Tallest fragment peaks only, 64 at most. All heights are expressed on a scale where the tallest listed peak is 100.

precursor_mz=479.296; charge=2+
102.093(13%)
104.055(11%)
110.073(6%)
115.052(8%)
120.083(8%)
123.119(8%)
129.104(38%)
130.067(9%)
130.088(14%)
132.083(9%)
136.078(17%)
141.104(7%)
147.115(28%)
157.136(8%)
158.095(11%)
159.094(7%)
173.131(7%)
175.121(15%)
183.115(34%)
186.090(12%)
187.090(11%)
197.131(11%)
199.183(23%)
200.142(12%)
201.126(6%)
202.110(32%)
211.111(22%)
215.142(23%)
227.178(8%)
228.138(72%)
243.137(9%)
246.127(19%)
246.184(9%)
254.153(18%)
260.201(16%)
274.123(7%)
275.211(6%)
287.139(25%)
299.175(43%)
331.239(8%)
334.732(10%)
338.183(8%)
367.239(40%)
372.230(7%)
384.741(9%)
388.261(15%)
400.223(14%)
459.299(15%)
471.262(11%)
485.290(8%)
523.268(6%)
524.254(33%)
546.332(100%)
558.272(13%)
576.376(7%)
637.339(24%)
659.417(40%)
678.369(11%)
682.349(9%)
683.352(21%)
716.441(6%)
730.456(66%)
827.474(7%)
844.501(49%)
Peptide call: INAISAGAIK (very strong, 99%)
PTMs: none | Elemental formula: C42H76N12O13 | Monoisotopic mass: 956.5655 Da | Cleavages seen: 9 of 9 | Precursor neutral mass: 956.577 Da
Labelled peaks: 147.115 = y1; 260.201 = y2; 331.239 = y3; 388.261 = y4; 459.299 = y5; 546.332 = y6; 659.417 = y7; 730.456 = y8; 844.501 = y9; 228.138 = b2; 299.175 = b3; 129.104 = y1-H2O; 130.088 = y1-NH3; 827.474 = y9-NH3; 211.111 = b2-NH3; 200.142 = a2; 158.095 = int. NA-CO; 173.131 = int. IS-CO; 183.115 = int. IS-H2O; 186.090 = int. NA; 201.126 = int. IS; 287.139 = int. SAGA

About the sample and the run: Digestion enzyme: trypsin. Which instrument and fragmentation? Q Exactive HF-X and HCD.